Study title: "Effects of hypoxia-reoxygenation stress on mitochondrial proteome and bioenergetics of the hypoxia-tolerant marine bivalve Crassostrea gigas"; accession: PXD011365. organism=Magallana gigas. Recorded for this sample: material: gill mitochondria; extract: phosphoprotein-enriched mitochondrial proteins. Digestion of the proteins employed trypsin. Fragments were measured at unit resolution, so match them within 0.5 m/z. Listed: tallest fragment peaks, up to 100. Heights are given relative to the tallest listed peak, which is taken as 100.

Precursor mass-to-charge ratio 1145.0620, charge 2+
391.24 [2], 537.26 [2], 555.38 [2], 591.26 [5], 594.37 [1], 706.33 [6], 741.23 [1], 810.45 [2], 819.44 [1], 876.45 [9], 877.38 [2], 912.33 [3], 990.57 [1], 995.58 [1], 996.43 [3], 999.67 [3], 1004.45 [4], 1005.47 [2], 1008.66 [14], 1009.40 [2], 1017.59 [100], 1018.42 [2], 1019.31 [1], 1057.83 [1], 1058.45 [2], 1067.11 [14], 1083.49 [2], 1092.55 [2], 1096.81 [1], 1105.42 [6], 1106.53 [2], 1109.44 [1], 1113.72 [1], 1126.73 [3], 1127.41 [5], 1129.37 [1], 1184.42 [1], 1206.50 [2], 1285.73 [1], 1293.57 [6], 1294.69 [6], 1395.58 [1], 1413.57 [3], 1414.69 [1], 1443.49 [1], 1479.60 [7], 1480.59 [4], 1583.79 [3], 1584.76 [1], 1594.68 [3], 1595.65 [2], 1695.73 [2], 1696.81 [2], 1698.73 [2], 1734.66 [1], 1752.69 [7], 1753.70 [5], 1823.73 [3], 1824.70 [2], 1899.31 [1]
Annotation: y5 = 591.26, y6 +D = 706.33, y8 +GL = 876.45, y9 +Q = 1004.45, y10 +T = 1105.42, y11 +T = 1206.50, y12 +S = 1293.57, y14 +GE = 1479.60, y15 +D = 1594.68, y17 +GT = 1752.69, y18 +A = 1823.73, y18++ = 912.33, y20++ +PL = 1017.59, y21++ +V = 1067.11, b9 = 810.45, b11 +GE = 996.43, b12 +S = 1083.49, b15 +TTQ = 1413.57, b17 +GL = 1583.79, b18 +D = 1698.73, y20-H2O++ = 1008.66, y8 isotope = 877.38, y9 isotope = 1005.47, y10 isotope = 1106.53, y12 isotope = 1294.69, b15 isotope = 1414.69, y14 isotope = 1480.59, b17 isotope = 1584.76, y15 isotope = 1595.65, y17 isotope = 1753.70, y18 isotope = 1824.70
Match: GVVPLAGTDGESTTQGLDSLSER
Confidence: firm
Modified residues: none; Calculated monoisotopic mass: 2288.1132 Da; Precursor mass error: -1.6 ppm; Measured neutral mass: 2288.109 Da; Order not fixed by the main ion series: G1-V2, P4-L5, G7-T8, G10-E11, G16-L17, S19-R23